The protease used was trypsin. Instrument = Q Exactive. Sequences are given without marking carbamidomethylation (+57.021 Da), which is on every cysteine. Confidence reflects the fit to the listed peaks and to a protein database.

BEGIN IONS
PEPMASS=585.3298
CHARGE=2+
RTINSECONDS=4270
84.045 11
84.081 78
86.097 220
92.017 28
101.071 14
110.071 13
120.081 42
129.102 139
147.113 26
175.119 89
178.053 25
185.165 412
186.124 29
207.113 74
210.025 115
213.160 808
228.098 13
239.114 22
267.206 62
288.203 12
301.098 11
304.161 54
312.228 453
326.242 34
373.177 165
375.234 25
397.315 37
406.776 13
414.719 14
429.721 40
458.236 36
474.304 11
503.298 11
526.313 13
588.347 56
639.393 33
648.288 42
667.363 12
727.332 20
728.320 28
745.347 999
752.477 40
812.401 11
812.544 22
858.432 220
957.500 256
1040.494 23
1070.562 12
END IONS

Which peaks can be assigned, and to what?
imm E-H2O at 84.045, imm L/I at 86.097, y1 at 175.119, a2 at 185.165, b2 at 213.160, y2 at 304.161, b3 at 312.228, int LVI at 326.242, y6²⁺ at 373.177, y7²⁺ at 429.721, y5 at 648.288, y6-H2O at 727.332, y6-NH3 at 728.320, y6 at 745.347, y7 at 858.432, y8 at 957.500

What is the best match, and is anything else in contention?
VLVIPTNEER (99%)

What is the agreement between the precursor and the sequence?
With a calculated m/z of 585.3299, the error comes to -0.1 ppm.

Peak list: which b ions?
b2 and b3.